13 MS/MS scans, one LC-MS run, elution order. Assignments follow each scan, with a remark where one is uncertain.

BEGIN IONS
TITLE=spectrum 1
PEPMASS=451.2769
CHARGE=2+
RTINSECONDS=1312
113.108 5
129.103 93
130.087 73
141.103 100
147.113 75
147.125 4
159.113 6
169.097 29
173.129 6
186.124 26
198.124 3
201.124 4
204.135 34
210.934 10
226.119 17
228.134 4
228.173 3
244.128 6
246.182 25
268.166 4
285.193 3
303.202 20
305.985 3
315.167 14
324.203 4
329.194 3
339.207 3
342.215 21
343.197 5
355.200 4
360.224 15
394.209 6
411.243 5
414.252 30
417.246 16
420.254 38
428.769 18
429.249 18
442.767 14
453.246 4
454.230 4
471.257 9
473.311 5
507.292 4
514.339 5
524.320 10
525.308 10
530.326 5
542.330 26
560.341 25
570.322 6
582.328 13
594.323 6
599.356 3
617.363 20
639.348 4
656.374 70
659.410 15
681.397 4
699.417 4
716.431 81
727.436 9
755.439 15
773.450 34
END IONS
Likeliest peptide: [+57.0215]-KGVSINVK [low, 60%]; or K[+57.0215]GVSINVK [very low, 15%]
These differ only in where the modification sits.
Explained peaks for the leading candidate:
m/z 129.103: y1-H2O
m/z 716.431: y7
m/z 147.113: y1
m/z 130.087: y1-NH3
m/z 656.374: b6
m/z 186.124: b1
m/z 542.330: b5
m/z 246.182: y2
m/z 560.341: y5
m/z 342.215: b3
m/z 429.249: b4
m/z 226.119: b2-NH3
m/z 755.439: b7
m/z 659.410: y6
m/z 360.224: y3
m/z 315.167: int SIN
m/z 442.767: precursor-NH3 2+
m/z 524.320: b5-H2O
m/z 525.308: b5-NH3
m/z 173.129: int SI-CO
m/z 244.128: int GVS
m/z 473.311: y4
m/z 514.339: a5
m/z 343.197: y3-NH3
m/z 228.134: int IN
m/z 324.203: b3-H2O
m/z 639.348: b6-NH3
m/z 201.124: int SI
m/z 228.173: y2-H2O

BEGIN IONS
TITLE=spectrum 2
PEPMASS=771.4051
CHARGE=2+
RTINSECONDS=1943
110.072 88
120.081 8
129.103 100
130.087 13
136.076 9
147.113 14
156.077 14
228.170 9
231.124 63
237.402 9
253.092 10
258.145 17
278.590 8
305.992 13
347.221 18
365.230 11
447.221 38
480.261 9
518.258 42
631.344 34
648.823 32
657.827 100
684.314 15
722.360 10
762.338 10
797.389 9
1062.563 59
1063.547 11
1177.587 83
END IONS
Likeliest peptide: VKHN[+0.9840]GNFILAGNEK [very high, 98%]
Explained peaks:
m/z 129.103: y1-H2O
m/z 657.827: y12 2+
m/z 110.072: imm. H
m/z 1177.587: y11
m/z 1062.563: y10
m/z 518.258: y5
m/z 447.221: y4
m/z 631.344: y6
m/z 648.823: y12-H2O 2+
m/z 347.221: b3-H2O
m/z 258.145: y2-H2O
m/z 147.113: y1
m/z 130.087: y1-NH3
m/z 365.230: b3
m/z 253.092: int HN[+0.9840]
m/z 480.261: b4
m/z 228.170: b2
m/z 120.081: imm. F

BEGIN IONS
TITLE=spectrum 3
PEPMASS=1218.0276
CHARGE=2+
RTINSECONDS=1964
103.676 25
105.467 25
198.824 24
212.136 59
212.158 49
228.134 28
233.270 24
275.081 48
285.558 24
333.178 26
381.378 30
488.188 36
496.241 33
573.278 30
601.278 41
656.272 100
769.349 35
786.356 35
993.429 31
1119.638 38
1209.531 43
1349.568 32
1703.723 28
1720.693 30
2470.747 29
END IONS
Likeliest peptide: INC[+57.0215]NVINC[+57.0215]SHN[+0.9840]NSHIC[+57.0215]YADK isolated at M+1 [very low, 25%]; or INC[+57.0215]NVINC[+57.0215]SHNN[+0.9840]SHIC[+57.0215]YADK isolated at M+1 [very low, 25%]; or INC[+57.0215]NVINC[+57.0215]SHNNSHIC[+57.0215]YADK isolated at M+2 [very low, 25%]; or INC[+57.0215]NVIN[+0.9840]C[+57.0215]SHNNSHIC[+57.0215]YADK isolated at M+1 [very low, 15%]
Deamidation and a 13C precursor both add about 1 Da.
Explained peaks for the leading candidate:
m/z 656.272: y5
m/z 601.278: b5
m/z 769.349: y6
m/z 496.241: y4
m/z 573.278: a5
m/z 1720.693: y14
m/z 228.134: b2
m/z 333.178: y3

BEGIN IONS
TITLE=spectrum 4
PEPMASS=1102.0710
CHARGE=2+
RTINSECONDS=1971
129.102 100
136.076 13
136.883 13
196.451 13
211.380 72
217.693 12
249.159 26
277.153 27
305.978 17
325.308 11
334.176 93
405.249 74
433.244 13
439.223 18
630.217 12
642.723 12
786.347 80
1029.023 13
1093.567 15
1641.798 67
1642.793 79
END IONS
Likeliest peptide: YLGVKPVYKEEEKAEYEK isolated at M+1 [high, 90%]
Explained peaks:
m/z 129.102: y1-H2O
m/z 334.176: b3
m/z 1642.793: y13 M+1
m/z 405.249: a4
m/z 1641.798: y13
m/z 277.153: b2
m/z 249.159: a2
m/z 439.223: y3
m/z 136.076: imm. Y
m/z 433.244: b4

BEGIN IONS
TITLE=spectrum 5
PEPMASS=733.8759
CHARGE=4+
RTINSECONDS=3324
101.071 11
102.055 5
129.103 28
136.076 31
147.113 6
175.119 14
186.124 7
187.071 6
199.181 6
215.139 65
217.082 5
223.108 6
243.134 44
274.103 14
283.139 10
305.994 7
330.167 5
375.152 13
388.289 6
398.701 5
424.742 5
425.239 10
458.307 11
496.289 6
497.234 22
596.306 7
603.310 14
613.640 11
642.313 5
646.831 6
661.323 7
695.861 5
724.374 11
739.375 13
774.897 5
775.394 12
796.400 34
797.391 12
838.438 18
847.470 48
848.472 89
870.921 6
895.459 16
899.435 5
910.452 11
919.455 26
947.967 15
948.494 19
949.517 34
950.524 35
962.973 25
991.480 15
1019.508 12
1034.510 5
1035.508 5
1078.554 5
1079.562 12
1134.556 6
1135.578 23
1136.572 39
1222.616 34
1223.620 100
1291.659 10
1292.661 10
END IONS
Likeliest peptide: NK[+57.0215]PVGQDVISPSC[+57.0215]FEEIQSKEDLKK [very low, 25%]; or [+57.0215]-NKPVGQDVISPSC[+57.0215]FEEIQSKEDLKK [very low, 10%]
These differ only in where the modification sits.
Explained peaks for the leading candidate:
m/z 796.400: b7
m/z 129.103: y1-H2O
m/z 919.455: y15 2+
m/z 962.973: y16 2+
m/z 895.459: b8
m/z 1019.508: y17 2+
m/z 910.452: y15-H2O 2+
m/z 101.071: imm. Q
m/z 283.139: b2-NH3
m/z 147.113: y1
m/z 496.289: b4
m/z 870.921: y14 2+
m/z 388.289: y3
m/z 102.055: imm. E
m/z 1078.554: b10-NH3
m/z 1034.510: b18-H2O 2+
m/z 642.313: y16 3+
m/z 398.701: b7 2+

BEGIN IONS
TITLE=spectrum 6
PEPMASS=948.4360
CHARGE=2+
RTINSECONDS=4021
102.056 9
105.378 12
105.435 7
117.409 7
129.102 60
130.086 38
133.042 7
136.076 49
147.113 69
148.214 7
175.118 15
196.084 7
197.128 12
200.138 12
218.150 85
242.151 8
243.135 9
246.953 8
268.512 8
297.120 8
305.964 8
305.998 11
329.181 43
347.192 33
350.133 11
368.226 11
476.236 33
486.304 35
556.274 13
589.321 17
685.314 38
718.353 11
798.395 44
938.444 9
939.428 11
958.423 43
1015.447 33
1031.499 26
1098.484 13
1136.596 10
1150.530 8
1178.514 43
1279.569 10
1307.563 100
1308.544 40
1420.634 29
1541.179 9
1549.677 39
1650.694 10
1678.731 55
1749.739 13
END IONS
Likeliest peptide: [+27.9949]-RELEEIC[+57.0215]GYEIEEAK [low, 60%]
Explained peaks:
m/z 1307.563: b10
m/z 218.150: y2
m/z 147.113: y1
m/z 129.102: y1-H2O
m/z 1678.731: b13
m/z 136.076: imm. Y
m/z 798.395: b6
m/z 958.423: b7
m/z 1178.514: b9
m/z 329.181: y3-H2O
m/z 1549.677: b12
m/z 130.086: y1-NH3
m/z 685.314: b5
m/z 1015.447: b8
m/z 347.192: y3
m/z 476.236: y4
m/z 1420.634: b11
m/z 589.321: y5
m/z 1749.739: b14
m/z 556.274: b4
m/z 1098.484: y9
m/z 200.138: y2-H2O
m/z 350.133: int GYE
m/z 718.353: y6
m/z 939.428: precursor-H2O 2+
m/z 938.444: y8
m/z 243.135: int EL
m/z 102.056: imm. E
m/z 297.120: b2-NH3
m/z 133.042: imm. C(cam)

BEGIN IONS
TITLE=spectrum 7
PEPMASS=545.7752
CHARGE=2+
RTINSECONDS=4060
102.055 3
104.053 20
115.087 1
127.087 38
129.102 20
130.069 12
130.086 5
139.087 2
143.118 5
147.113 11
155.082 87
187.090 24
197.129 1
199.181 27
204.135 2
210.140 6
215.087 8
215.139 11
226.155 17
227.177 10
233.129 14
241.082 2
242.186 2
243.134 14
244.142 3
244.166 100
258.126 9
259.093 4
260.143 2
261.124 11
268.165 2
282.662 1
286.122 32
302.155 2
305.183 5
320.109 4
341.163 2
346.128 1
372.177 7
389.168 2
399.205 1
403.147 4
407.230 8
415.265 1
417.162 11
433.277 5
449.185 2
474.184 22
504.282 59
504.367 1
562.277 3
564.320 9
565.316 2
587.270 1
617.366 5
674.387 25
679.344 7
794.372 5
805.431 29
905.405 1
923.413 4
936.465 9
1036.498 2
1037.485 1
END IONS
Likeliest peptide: [+26.0157]-AGMMGIPYPK [high, 90%]
Explained peaks:
m/z 244.166: y2
m/z 155.082: b2
m/z 504.282: y4
m/z 127.087: a2
m/z 286.122: b3
m/z 805.431: y7
m/z 674.387: y6
m/z 474.184: b5
m/z 129.102: y1-H2O
m/z 104.053: imm. M
m/z 226.155: y2-H2O
m/z 233.129: int PY-CO
m/z 147.113: y1
m/z 261.124: int PY
m/z 417.162: b4
m/z 258.126: a3
m/z 936.465: y8
m/z 407.230: y3
m/z 130.086: y1-NH3
m/z 617.366: y5
m/z 320.109: int GMM
m/z 268.165: int GIP
m/z 389.168: a4
m/z 302.155: int MGI
m/z 399.205: int MGIP
m/z 587.270: b6

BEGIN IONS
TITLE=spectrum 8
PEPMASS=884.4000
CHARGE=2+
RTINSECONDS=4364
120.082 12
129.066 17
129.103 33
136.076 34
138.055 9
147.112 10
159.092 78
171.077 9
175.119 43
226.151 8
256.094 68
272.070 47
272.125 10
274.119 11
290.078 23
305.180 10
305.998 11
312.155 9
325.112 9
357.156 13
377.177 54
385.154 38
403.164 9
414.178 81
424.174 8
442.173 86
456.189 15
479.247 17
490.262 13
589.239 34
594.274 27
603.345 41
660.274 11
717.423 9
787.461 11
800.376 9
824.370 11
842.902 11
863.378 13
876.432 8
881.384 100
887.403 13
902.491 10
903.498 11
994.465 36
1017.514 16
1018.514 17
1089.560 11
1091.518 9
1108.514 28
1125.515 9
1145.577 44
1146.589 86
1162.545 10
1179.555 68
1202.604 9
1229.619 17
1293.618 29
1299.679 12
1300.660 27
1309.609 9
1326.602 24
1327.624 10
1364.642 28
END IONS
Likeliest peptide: [+26.0157]-GGDWFANLGTEDSSGTK [high, 85%]
Explained peaks:
m/z 881.384: y9
m/z 442.173: b4
m/z 414.178: a4
m/z 159.092: imm. W
m/z 256.094: b3
m/z 1179.555: y12
m/z 994.465: y10
m/z 589.239: b5
m/z 129.103: y1-H2O
m/z 1108.514: y11
m/z 594.274: y6
m/z 1326.602: y13
m/z 479.247: y5
m/z 887.403: b8
m/z 863.378: y9-H2O
m/z 120.082: imm. F
m/z 660.274: b6
m/z 824.370: y8
m/z 147.112: y1
m/z 305.180: y3
m/z 1309.609: y13-NH3

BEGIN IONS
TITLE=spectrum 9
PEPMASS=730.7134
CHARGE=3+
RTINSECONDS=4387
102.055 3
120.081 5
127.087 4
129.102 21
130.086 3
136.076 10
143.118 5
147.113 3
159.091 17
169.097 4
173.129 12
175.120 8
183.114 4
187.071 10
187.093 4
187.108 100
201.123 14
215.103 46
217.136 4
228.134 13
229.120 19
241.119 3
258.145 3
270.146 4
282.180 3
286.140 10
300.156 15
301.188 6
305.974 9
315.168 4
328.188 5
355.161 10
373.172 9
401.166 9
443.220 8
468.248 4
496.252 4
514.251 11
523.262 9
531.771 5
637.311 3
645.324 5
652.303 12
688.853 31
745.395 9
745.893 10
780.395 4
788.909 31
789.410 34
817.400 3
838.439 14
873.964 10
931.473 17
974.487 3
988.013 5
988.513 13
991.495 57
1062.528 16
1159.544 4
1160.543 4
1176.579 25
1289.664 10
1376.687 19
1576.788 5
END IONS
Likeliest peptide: DVIDAVSISLNAPNKEAYNR isolated at M+1 [very high, 99%]
Explained peaks:
m/z 187.108: a2
m/z 991.495: y8
m/z 215.103: b2
m/z 789.410: y14 2+ M+1
m/z 788.909: y14 2+
m/z 688.853: y12 2+
m/z 1176.579: y10
m/z 229.120: int ID
m/z 1376.687: y12
m/z 931.473: y17 2+
m/z 1062.528: y9
m/z 300.156: int IDA
m/z 838.439: y15 2+
m/z 201.123: int SI
m/z 988.513: y18 2+ M+1
m/z 228.134: int LN
m/z 173.129: int SI-CO
m/z 652.303: y5
m/z 514.251: b5
m/z 286.140: int DAV
m/z 745.893: y13 2+ M+1
m/z 1289.664: y11
m/z 136.076: imm. Y
m/z 873.964: y16 2+
m/z 187.071: int DA
m/z 523.262: y4
m/z 745.395: y13 2+
m/z 373.172: int DAVS
m/z 443.220: b4
m/z 175.120: y1
m/z 645.324: y11 2+
m/z 328.188: b3
m/z 1576.788: y14
m/z 531.771: y9 2+
m/z 988.013: y18 2+
m/z 780.395: y6
m/z 183.114: int SI-H2O
m/z 496.252: y8 2+
m/z 169.097: int AP
m/z 1160.543: y10-NH3 M+1
m/z 1159.544: y10-NH3
m/z 315.168: int SLN
m/z 258.145: int KE
m/z 974.487: y8-NH3
m/z 102.055: imm. E

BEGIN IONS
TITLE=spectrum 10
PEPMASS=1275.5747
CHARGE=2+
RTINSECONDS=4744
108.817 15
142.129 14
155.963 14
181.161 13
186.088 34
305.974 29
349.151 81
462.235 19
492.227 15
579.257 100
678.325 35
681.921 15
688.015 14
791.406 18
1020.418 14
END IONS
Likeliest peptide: GQYILN[+0.9840]M[+15.9949]DSEEEGYLLVSC[+57.0215]AGGK [low, 60%]; or GQYILNM[+15.9949]DSEEEGYLLVSC[+57.0215]AGGK isolated at M+1 [very low, 25%]
Deamidation and a 13C precursor both add about 1 Da.
Explained peaks for the leading candidate:
m/z 579.257: y6
m/z 349.151: b3
m/z 678.325: y7
m/z 186.088: b2
m/z 462.235: b4
m/z 791.406: y8
m/z 492.227: y5

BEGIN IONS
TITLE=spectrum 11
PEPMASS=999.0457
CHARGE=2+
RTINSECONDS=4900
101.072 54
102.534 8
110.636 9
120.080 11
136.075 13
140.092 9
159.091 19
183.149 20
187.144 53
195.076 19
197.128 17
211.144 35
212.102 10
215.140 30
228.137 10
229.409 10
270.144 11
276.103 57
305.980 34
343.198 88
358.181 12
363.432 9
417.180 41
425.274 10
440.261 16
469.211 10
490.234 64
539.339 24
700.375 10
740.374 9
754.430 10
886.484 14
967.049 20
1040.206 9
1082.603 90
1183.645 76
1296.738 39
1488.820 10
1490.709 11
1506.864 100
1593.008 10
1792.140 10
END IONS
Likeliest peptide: TLQM[+15.9949]PIITPVAFEVGHVK isolated at M+1 [high, 90%]
Explained peaks:
m/z 1506.864: y14
m/z 1082.603: y10
m/z 343.198: b3
m/z 1183.645: y11
m/z 490.234: b4
m/z 276.103: int QM[+15.9949]
m/z 101.072: imm. Q
m/z 187.144: a2
m/z 1296.738: y12
m/z 211.144: int PI
m/z 215.140: b2
m/z 539.339: y5
m/z 183.149: int PI-CO
m/z 197.128: b2-H2O
m/z 440.261: y4
m/z 886.484: y8
m/z 358.181: int M[+15.9949]PI
m/z 120.080: imm. F
m/z 700.375: b6
m/z 425.274: int PIIT

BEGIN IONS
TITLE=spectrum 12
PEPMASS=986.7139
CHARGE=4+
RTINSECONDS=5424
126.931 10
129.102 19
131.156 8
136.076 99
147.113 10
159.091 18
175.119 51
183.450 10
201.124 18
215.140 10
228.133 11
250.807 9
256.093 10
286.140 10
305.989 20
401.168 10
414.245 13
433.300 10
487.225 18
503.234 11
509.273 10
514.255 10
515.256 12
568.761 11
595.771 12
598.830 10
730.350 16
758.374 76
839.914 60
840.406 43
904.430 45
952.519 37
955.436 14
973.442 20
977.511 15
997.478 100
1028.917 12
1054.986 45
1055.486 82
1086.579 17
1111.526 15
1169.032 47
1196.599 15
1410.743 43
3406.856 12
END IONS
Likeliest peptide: QVNQM[+15.9949]INEYALDGIDIDWEYPGSSASGITSRPQDR isolated at M+2 [high, 90%]
Explained peaks:
m/z 997.478: y18 2+
m/z 136.076: imm. Y
m/z 1055.486: y19 2+ M+1
m/z 758.374: y15 2+
m/z 839.914: y16 2+
m/z 175.119: y1
m/z 1169.032: y21 2+
m/z 1054.986: y19 2+
m/z 904.430: y17 2+
m/z 973.442: b8
m/z 159.091: imm. W
m/z 730.350: b6
m/z 1111.526: y20 2+
m/z 955.436: b8-H2O
m/z 515.256: y4
m/z 228.133: b2
m/z 401.168: int DGID
m/z 215.140: int IT
m/z 286.140: int LDG

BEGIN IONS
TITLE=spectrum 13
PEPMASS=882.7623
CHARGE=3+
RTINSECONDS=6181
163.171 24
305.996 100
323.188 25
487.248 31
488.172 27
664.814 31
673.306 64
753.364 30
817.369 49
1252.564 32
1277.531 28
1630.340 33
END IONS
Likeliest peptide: ATSNIC[+57.0215]SNQALNALVASIYM[+15.9949]ATMGK isolated at M+1 [very low, 30%]; or ATSNIC[+57.0215]SNQALNALVASIYMATM[+15.9949]GK isolated at M+1 [very low, 30%]
These differ only in where the modification sits.
Explained peaks for the leading candidate:
m/z 817.369: y7
m/z 487.248: b5
m/z 753.364: y7-CH4SO

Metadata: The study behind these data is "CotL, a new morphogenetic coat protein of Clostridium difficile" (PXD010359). The analysed material came from Clostridioides difficile 630. Conditions of this sample: strain: 630; material: spores; extract: total spore proteins, urea 8 M. Proteins were cut into peptides with trypsin. Spectra were acquired by HCD fragmentation; the instrument was Q Exactive HF.